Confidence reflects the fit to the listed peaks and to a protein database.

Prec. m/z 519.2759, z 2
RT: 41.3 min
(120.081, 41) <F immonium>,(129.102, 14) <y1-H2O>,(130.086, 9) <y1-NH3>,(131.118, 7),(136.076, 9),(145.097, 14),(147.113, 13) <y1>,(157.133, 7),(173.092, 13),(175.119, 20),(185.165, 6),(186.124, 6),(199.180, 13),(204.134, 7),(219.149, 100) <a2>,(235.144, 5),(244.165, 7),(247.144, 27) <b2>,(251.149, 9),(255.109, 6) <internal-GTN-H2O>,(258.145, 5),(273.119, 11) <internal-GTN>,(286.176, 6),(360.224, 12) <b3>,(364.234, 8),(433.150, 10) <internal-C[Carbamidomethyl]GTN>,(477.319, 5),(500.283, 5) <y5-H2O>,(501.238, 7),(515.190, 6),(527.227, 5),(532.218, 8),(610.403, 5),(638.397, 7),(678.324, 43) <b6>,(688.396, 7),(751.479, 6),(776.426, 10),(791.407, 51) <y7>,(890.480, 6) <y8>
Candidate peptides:
1. FVLC[Carbamidomethyl]GTNVK [99%]
Protein: Signal transducer and activator of transcription 4 (STAT4, Q14765); Taxon: Homo sapiens; Measured neutral mass: 1036.537 Da

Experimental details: The sample is from Homo sapiens. The sample: clinical group: histologically normal; time: adult; material: CD4+ T cells; extract: basic reversed-phase peptide fractionation; method: basic reversed-phase fractionation, LTQ Orbitrap Elite; fraction: 13. The protease used was trypsin. For these spectra the fragmentation method was HCD.